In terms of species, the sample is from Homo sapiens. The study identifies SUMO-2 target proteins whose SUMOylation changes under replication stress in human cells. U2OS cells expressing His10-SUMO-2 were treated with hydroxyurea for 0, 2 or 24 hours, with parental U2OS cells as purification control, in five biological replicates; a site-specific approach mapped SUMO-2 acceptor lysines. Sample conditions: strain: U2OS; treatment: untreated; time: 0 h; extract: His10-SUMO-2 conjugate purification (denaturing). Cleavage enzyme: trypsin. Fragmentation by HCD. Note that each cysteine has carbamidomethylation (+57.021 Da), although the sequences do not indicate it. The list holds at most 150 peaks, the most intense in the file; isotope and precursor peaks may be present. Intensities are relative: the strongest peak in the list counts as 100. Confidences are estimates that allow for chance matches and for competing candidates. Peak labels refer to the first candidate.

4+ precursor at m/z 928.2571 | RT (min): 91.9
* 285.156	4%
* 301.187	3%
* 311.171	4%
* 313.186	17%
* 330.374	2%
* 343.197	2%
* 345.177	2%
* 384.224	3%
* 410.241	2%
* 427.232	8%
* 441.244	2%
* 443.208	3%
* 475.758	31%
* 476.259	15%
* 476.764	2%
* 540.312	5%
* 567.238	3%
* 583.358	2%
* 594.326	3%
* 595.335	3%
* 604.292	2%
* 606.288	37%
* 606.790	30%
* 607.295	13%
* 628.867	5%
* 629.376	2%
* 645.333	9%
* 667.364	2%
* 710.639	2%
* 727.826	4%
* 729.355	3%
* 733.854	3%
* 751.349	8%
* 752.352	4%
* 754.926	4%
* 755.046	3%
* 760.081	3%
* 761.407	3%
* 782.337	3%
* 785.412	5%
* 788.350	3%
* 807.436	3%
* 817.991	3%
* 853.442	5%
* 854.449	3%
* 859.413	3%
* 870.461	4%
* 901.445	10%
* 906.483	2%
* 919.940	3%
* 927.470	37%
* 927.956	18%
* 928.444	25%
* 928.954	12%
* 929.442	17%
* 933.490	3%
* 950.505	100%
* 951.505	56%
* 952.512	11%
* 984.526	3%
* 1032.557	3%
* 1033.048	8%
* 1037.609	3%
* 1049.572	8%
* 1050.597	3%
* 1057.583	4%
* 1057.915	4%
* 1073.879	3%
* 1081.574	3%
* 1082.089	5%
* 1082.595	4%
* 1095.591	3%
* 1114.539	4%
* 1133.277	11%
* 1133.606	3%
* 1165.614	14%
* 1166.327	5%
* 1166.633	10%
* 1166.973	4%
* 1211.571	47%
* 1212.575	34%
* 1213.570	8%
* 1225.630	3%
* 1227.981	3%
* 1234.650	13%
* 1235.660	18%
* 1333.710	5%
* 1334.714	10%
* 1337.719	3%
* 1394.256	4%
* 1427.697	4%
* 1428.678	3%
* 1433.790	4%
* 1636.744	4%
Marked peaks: {"853.442": "y8", "285.156": "y8^3+", "950.505": "y9", "475.758": "y9^2+", "1049.572": "y10", "1234.650": "y12", "1333.710": "y13", "667.364": "y13^2+", "1033.048": "y20^2+", "1081.574": "y21^2+", "1165.614": "y23^2+", "1337.719": "y26^2+", "1394.256": "y27^2+", "1057.583": "y31^3+", "1133.277": "y33^3+", "313.186": "b3", "427.232": "b4", "540.312": "b5", "1032.557": "b20^2+", "933.490": "y9-NH3", "807.436": "b8-NH3", "1235.660": "b12-NH3", "345.177": "ESK internal", "384.224": "VNLG internal", "476.259": "y9^2+ iso1", "476.764": "y9^2+ iso2", "854.449": "y8 iso1", "951.505": "y9 iso1", "952.512": "y9 iso2", "1057.915": "y31^3+ iso1", "1133.606": "y33^3+ iso1"}
Candidates, best first:
1) NVVNLGNLVIESKPAPGYTPN[+0.9840]VVVGQVPPGTNHISK | tentative
2) NVVNLGNLVIESKPAPGYTPNVVVGQ[+0.9840]VPPGTNHISK | speculative
Same sequence; the site is what is uncertain.